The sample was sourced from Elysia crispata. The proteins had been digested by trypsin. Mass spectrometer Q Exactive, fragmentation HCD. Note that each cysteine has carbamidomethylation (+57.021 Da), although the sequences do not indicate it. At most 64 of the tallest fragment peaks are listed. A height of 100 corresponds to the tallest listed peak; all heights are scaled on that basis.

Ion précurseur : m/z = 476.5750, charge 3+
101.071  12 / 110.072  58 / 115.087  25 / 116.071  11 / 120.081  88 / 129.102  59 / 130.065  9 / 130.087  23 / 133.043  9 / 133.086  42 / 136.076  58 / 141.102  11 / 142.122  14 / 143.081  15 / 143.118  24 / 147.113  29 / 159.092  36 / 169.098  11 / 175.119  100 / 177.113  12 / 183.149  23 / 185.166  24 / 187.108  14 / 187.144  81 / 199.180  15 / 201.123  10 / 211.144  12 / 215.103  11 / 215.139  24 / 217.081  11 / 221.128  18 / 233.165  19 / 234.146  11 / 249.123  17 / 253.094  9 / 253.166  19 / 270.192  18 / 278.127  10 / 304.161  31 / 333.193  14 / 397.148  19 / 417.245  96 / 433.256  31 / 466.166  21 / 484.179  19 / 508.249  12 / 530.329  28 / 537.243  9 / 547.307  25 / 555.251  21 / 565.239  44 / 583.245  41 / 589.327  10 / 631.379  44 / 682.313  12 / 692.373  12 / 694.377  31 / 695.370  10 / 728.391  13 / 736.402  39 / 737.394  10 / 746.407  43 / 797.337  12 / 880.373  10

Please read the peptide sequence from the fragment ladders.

With m/z 476.5750 and charge 3+, the precursor has a neutral mass of 1426.703 Da.

y ladder from the C-terminus, baseline water + proton = 19.018:
y1 175.119: +156.101 = R
y2 304.161: +129.042 = E
y3 417.245: +113.084 = L/I
y4 530.329: +113.084 = L/I
y5 631.379: +101.050 = T
y6 746.407: +115.028 = D
From the end of the y ladder to the whole peptide (MH+): 681.30 = a stretch that the mass alone does not identify

With a proton (1.007) as the starting point, the b ladder from the N-terminus reads:
b ion 397.148: +396.141 = a stretch that the mass alone does not identify
b ion 484.179: +87.031 = S
b ion 583.245: +99.066 = V
b ion 682.313: +99.068 = V
b ion 797.337: +115.024 = D

Sequence with mass gaps: (396.141 Da)SVVDTLLER. L is written for L/I.

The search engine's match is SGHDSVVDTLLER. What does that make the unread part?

SGHD weighs 396.139, for the gap of 396.141.
The peptide's calculated mass is 1426.705 Da.

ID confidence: confident
Peak identities: {"175.119": "y1", "417.245": "y3", "110.072": "immonium H", "565.239": "b6-H2O", "631.379": "y5", "746.407": "y6", "583.245": "b6", "304.161": "y2", "530.329": "y4", "466.166": "b5-H2O", "555.251": "a6", "484.179": "b5", "397.148": "b4", "728.391": "y6-H2O", "797.337": "b8", "682.313": "b7", "880.373": "b9-H2O"}